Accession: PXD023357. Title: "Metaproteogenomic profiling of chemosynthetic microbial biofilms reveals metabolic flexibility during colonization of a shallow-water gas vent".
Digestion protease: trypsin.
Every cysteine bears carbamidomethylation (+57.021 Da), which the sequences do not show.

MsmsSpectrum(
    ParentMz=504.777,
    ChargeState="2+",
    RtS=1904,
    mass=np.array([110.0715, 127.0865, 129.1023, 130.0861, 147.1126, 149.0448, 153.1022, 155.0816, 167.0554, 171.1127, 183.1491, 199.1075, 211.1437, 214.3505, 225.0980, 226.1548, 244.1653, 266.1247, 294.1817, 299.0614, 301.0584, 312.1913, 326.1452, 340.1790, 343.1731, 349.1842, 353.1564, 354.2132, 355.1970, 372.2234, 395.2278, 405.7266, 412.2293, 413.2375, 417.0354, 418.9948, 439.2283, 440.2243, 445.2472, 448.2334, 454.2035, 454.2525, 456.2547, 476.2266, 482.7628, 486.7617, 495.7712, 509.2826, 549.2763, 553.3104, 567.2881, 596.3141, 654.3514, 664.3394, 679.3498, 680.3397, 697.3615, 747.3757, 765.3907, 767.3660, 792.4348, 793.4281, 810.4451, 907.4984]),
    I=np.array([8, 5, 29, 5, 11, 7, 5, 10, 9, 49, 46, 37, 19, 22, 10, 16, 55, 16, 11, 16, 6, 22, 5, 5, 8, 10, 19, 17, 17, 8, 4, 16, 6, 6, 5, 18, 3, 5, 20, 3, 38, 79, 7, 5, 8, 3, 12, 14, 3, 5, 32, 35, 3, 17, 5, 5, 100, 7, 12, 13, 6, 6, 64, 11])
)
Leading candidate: TPLSTHQPK
Chance of being right: 80%
Alternatives: TPLTSHQPK (confidence 20%)
Neutral mass: 1007.539 Da
What each peak is for the leading candidate: 697.3615 -> y6, 454.2525 -> y8 2+, 810.4451 -> y7, 244.1653 -> y2, 171.1127 -> a2, 183.1491 -> PL-CO internal, 454.2035 -> STHQ internal, 199.1075 -> b2, 129.1023 -> y1-H2O, 312.1913 -> b3, 445.2472 -> y8-H2O 2+, 211.1437 -> PL internal, 664.3394 -> PLSTHQ internal, 355.1970 -> y3-NH3, 354.2132 -> y3-H2O, 266.1247 -> HQ internal, 405.7266 -> y7 2+, 226.1548 -> y2-H2O, 509.2826 -> y4, 495.7712 -> parent-H2O 2+, 765.3907 -> b7, 147.1126 -> y1, 907.4984 -> y8, 294.1817 -> b3-H2O, 349.1842 -> y6 2+, 372.2234 -> y3, 110.0715 -> imm H, 747.3757 -> b7-H2O, 792.4348 -> y7-H2O, 679.3498 -> y6-H2O, 326.1452 -> STH internal, 680.3397 -> y6-NH3, 130.0861 -> y1-NH3, 340.1790 -> y6-H2O 2+, 439.2283 -> LSTH internal